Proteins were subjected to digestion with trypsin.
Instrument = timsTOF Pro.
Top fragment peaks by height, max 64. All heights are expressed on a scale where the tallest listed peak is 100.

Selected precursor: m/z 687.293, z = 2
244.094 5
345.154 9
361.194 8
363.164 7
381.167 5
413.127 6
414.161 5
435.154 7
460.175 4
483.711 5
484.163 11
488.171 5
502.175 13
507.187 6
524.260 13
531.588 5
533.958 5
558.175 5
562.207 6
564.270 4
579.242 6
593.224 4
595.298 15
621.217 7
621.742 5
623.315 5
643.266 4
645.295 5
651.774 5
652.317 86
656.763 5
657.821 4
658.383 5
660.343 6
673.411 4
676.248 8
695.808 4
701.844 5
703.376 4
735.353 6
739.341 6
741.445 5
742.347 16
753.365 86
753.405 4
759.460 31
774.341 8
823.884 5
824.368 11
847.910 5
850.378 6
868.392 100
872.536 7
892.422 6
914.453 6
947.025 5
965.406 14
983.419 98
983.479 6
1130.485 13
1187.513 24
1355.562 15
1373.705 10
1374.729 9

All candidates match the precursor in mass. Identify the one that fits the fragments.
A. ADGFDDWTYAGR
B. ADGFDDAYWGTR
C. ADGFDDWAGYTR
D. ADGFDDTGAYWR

Choose D, ADGFDDTGAYWR. Matched b and y ions: 8 for A, 8 for B, 8 for C and 12 for D.

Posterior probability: 99%
Annotation:
y2 +WR 361.194
y3 +Y 524.260
y4 +A 595.298
y5 +G 652.317
y6 +T 753.365
y7 +D 868.392
y8 +D 983.419
y9 +F 1130.485
y10 +G 1187.513
y11^2 +D 651.774
b3 +ADG 244.094
b6 +FDD 621.217
y6-18 735.353
y7-18 850.378
y8-18 965.406
y11-17^2 643.266
b5-18 488.171